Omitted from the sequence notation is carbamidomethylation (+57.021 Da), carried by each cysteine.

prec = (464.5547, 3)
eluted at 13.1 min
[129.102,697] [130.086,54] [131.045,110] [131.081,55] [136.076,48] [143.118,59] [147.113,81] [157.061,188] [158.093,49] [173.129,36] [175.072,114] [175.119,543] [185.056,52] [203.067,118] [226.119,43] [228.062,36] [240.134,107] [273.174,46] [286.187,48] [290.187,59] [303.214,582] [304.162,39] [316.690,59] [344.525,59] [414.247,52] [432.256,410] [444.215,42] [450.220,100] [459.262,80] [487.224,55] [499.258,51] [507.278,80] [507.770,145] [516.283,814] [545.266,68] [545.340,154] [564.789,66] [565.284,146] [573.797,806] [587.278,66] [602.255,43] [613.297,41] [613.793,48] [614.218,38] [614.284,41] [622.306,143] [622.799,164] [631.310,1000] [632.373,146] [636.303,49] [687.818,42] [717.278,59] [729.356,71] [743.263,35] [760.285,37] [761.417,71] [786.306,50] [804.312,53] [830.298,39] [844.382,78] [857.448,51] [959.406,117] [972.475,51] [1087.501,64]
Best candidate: [+43.0058]-SDDNRESLEKR
Est. probability: 99%
Elemental formula: C53H90N20O24
Mass error: -1.0 ppm
Matched intensity: 67%
Bonds covered: 10 of 10
Source protein: UMP-CMP kinase (CMPK1, P30085)
Species: Homo sapiens
Precursor neutral mass: 1390.642 Da
Residues the ladder does not order: none
Fragment assignments:
| m/z | ion |
|---|---|
| 175.119 | y1 |
| 303.214 | y2 |
| 432.256 | y3 |
| 545.340 | y4 |
| 273.174 | y4^2 |
| 632.373 | y5 |
| 316.690 | y5^2 |
| 761.417 | y6 |
| 459.262 | y7^2 |
| 516.283 | y8^2 |
| 344.525 | y8^3 |
| 573.797 | y9^2 |
| 631.310 | y10^2 |
| 131.045 | b1 |
| 760.285 | b6 |
| 158.093 | y1-NH3 |
| 286.187 | y2-NH3 |
| 414.247 | y3-H2O |
| 507.278 | y8-H2O^2 |
| 507.770 | y8-NH3^2 |
| 564.789 | y9-H2O^2 |
| 565.284 | y9-NH3^2 |
| 622.306 | y10-H2O^2 |
| 622.799 | y10-NH3^2 |
| 228.062 | b2-H2O |
| 614.218 | b5-NH3 |
| 743.263 | b6-NH3 |
| 830.298 | b7-NH3 |
| 487.224 | internal-NRES |

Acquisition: Derived from Homo sapiens. Recorded for this sample: clinical group: histologically normal; time: adult; material: natural killer cells; extract: basic reversed-phase peptide fractionation; method: basic reversed-phase fractionation, LTQ Orbitrap Elite; fraction: 07. Peptides were generated by digestion with trypsin. Ion dissociation was performed by HCD.